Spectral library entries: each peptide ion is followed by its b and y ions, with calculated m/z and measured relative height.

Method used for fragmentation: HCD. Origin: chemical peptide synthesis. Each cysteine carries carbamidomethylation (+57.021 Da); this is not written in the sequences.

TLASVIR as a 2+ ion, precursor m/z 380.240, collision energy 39
175.119 69 y1
215.139 22 b2
288.203 12 y2
387.271 6 y3
474.303 27 y4
545.341 100 y5
658.425 6 y6

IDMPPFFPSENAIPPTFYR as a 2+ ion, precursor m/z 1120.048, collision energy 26
175.119 2 y1
229.118 1 b2
338.182 2 y2
360.159 2 b3
457.212 3 b4
485.251 1 y3
683.351 3 y5
696.351 1 y12++
701.333 4 b6
769.886 1 y13++
780.404 100 y6
848.401 26 b7
891.946 1 y15++
893.488 2 y7
940.473 93 y16++
945.454 1 b8
964.525 1 y8
1005.993 10 y17++
1032.486 1 b9
1078.568 2 y9
1161.529 1 b10
1294.643 2 y11
1346.609 3 b12
1391.695 28 y12
1459.693 18 b13
1538.764 4 y13
1782.885 2 y15
1879.938 1 y16

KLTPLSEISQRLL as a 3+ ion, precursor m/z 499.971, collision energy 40
132.102 4 y1
242.186 5 b2
245.186 3 y2
308.692 1 y5++
343.234 15 b3
401.287 10 y3
440.287 7 b4
485.284 7 b9++
529.346 18 y4
553.371 8 b5
616.378 100 y5
627.364 1 b11++
640.403 5 b6
729.462 24 y6
769.445 17 b7
858.504 6 y7
945.536 6 y8
1058.620 1 y9

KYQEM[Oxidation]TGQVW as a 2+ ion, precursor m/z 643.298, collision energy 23
205.097 85 y1
292.166 2 b2
304.166 50 y2
420.224 7 b3
427.689 3 b7++
489.246 2 y4
491.719 19 b8++
541.253 23 b9++
549.267 4 b4
696.302 6 b5
797.350 8 b6
854.371 9 b7
866.371 3 y7
982.430 92 b8
1081.498 100 b9

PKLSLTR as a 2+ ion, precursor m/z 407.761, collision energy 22
175.119 2 y1
226.155 36 b2
270.181 2 b5++
276.167 2 y2
339.239 12 b3
359.235 21 y6++
389.251 3 y3
426.271 1 b4
476.283 26 y4
539.355 1 b5
589.367 100 y5
640.403 1 b6
717.462 17 y6

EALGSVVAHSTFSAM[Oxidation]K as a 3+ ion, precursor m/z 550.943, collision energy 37
147.113 56 y1
201.087 100 b2
294.148 41 y2
365.185 19 y3
452.217 26 y4
462.716 46 y8++
498.234 26 y9++
547.769 28 y10++
597.303 9 y11++
599.286 15 y5
600.306 6 b12++
640.819 10 y12++
669.330 44 y13++
700.333 16 y6
787.365 59 y7
924.424 44 y8
995.461 36 y9
1094.530 11 y10

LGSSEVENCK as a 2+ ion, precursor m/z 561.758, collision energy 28
147.113 9 y1
171.113 65 b2
258.145 28 b3
307.143 15 y2
345.177 5 b4
389.674 3 y6++
421.186 35 y3
433.190 6 y7++
474.219 14 b5
476.706 27 y8++
505.216 6 y9++
550.229 69 y4
573.288 8 b6
649.297 91 y5
702.330 5 b7
778.340 50 y6
865.372 59 y7
952.404 66 y8
1009.425 100 y9

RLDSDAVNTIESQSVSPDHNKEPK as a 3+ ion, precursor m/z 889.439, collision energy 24
244.166 71 y2
376.706 26 y6++
385.219 25 b3
526.262 26 y9++
587.278 18 b5
607.804 19 b11++
619.312 17 y11++
726.857 19 y13++
752.405 20 y6
757.384 19 b7
791.379 18 y14++
871.427 23 b8
964.485 37 y8
972.474 20 b9
1051.517 29 y9
1085.559 22 b10
1147.554 33 b21++
1212.075 100 b22++
1214.601 23 b11

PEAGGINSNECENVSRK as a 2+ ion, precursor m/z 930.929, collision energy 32
227.103 100 b2
298.140 88 b3
303.214 14 y2
355.161 18 b4
390.246 56 y3
412.183 44 b5
489.314 18 y4
525.267 57 b6
603.357 37 y5
639.310 25 b7
668.799 7 y11++
726.342 14 b8
732.400 22 y6
753.852 4 y13++
782.363 5 y14++
817.881 38 y15++
840.385 6 b9
892.431 42 y7
969.427 11 b10
1021.473 16 y8
1135.516 22 y9
1222.548 32 y10
1336.591 37 y11